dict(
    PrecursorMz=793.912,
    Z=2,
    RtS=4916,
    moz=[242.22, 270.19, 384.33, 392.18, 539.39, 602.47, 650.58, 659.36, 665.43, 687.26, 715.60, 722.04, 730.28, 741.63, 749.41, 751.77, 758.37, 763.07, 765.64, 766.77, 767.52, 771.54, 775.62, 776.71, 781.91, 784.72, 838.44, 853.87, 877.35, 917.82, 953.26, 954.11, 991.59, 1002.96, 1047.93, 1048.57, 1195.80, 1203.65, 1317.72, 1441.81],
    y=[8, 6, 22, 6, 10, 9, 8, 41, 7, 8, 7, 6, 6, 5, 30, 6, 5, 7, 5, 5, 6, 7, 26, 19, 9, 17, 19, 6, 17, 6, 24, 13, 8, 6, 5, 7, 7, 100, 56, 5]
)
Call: (cam)-VLNPDNQPIFGTSK
Match confidence: 80%
Next best: nothing close
Ion assignments: 1203.65 -> y11; 1317.72 -> y12; 659.36 -> y12^2+; 749.41 -> y7; 384.33 -> b3; 838.44 -> b7; 877.35 -> y8; 784.72 -> parent-H2O^2+; 539.39 -> y5; 602.47 -> y11^2+; 991.59 -> y9; 242.22 -> a2; 1195.80 -> b10; 1048.57 -> b9; 270.19 -> b2; 392.18 -> y4

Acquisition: The sample comes from Staphylococcus aureus subsp. aureus str. Newman. Proteolysis: trypsin. Peptides were fragmented with CID. The fragment scans are low resolution (about ±0.5 m/z).